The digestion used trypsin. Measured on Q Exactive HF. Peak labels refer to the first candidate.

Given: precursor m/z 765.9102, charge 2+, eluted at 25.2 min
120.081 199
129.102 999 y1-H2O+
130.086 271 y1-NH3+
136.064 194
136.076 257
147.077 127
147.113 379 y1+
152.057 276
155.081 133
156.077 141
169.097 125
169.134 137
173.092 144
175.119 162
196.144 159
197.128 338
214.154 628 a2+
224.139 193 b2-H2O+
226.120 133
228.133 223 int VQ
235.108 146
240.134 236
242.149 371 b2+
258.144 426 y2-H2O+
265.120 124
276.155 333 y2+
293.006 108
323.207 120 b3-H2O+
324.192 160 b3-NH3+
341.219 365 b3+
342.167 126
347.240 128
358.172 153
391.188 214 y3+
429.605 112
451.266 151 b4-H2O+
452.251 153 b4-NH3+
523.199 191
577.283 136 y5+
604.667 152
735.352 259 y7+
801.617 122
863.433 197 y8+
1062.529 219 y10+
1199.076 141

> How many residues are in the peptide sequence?
It contains 14 residues.

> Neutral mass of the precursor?
The m/z less the proton mass (1.00728), all multiplied by 2, is 1529.806 Da.

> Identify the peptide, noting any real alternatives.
{"QLVQAQKSASVDEK": "near certain, 99%"}

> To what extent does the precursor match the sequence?
The computed m/z is 765.9097; the error is therefore +0.6 ppm.